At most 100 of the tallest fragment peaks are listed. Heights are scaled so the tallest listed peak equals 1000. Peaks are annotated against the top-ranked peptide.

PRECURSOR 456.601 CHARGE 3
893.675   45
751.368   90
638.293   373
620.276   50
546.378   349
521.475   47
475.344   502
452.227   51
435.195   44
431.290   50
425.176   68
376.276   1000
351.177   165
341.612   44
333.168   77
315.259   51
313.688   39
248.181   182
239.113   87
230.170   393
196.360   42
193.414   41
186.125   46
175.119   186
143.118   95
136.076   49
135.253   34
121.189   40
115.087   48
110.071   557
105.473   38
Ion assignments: 110.07 [immonium H], 186.13 [a2], 230.17 [intact tag], 239.11 [internal-HT], 333.17 [b3-H2O], 351.18 [b3], 376.28 [y1], 425.18 [internal-HTGE], 435.20 [b4-NH3], 452.23 [b4], 475.34 [y2], 546.38 [y3], 620.28 [b6-H2O], 638.29 [b6], 751.37 [b7]
Proposed sequence: NVHTGELAAVK[TMT6plex] (0.99)
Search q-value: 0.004
Neutral mass: 1366.781 Da
Order not fixed by the main ion series: N1-H3, G5-E6

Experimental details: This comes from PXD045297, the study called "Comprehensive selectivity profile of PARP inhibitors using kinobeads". Origin (species): Homo sapiens. The sample: material: lysate mix of HEK293, K-562, HepG2 cells and placenta; method: kinobeads pull-down, TMT labelled. Proteins were cut into peptides with trypsin.